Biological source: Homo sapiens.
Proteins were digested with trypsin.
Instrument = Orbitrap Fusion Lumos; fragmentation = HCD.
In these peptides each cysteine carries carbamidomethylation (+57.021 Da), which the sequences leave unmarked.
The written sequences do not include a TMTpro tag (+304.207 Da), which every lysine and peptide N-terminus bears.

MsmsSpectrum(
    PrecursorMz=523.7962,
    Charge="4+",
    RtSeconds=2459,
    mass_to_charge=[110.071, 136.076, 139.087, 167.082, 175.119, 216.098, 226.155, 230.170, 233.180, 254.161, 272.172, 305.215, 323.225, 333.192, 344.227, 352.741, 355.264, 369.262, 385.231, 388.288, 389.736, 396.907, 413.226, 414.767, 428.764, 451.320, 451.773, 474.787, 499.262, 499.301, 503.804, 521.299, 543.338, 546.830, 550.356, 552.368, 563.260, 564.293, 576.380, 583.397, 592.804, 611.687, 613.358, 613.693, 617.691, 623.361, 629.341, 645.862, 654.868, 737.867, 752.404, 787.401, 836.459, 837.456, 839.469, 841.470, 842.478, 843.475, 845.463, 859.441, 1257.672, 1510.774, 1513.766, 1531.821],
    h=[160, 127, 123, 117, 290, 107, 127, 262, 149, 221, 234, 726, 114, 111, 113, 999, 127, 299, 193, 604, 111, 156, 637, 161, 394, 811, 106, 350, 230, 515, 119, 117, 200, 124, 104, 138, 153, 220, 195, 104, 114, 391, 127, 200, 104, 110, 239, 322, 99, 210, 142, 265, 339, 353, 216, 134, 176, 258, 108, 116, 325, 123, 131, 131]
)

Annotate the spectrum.
y1 451.32, y3++ 352.74, b1++ 369.26, b4++ 546.83, y3-NH3++ 344.23, y5-H3PO4++ 451.77, y8-H3PO4 1257.67, y8-H3PO4++ 629.34, b6-H3PO4++ 645.86, prec-H3PO4++++ 499.30, cleaved tag 305.22

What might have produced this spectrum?
KPEEES[+79.9663]PRK (0.98)

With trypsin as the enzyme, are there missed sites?
1 altogether: after R8.

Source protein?
Nuclear autoantigenic sperm protein (NASP, P49321), residues 721 to 729.

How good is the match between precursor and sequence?
The calculated m/z is 523.7960, so the error is +0.5 ppm.

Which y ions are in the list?
y1 and y3.